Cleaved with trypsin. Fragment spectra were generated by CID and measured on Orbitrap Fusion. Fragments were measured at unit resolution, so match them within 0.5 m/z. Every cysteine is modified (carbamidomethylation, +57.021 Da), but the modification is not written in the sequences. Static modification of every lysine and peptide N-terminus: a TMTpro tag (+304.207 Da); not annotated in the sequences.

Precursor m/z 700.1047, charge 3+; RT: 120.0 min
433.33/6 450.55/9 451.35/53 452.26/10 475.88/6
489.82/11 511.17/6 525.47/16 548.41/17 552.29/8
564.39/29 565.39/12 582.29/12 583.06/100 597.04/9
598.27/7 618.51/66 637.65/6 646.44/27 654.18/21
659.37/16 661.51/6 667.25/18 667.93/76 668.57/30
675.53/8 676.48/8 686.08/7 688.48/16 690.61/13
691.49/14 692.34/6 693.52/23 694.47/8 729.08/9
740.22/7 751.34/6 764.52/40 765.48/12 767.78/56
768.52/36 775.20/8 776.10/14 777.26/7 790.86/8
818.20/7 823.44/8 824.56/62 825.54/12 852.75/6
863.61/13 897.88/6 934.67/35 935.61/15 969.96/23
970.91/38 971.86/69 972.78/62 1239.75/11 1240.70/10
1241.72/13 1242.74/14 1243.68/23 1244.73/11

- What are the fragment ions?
  451.35 -> y1, 564.39 -> y2, 693.52 -> y3, 764.52 -> y4, 863.61 -> y5, 934.67 -> y6, 489.82 -> b3^2, 583.06 -> b5^2, 618.51 -> b6^2, 667.93 -> b7^2, 767.78 -> b9^2, 824.56 -> b10^2, 675.53 -> y3-H2O, 525.47 -> y7^2 or b4^2, 452.26 -> y1 isotope, 565.39 -> y2 isotope, 694.47 -> y3 isotope, 765.48 -> y4 isotope, 935.61 -> y6 isotope

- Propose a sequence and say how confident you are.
  KQLADAVAELK
P(correct): 99%

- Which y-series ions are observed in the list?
  y1, y2, y3, y4, y5 and y6.

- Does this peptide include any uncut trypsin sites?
  1 missed: after K1.

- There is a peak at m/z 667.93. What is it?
  m/z 667.93 is labelled b7^2, which refers to the first 7 residues (KQLADAV), charge 2+.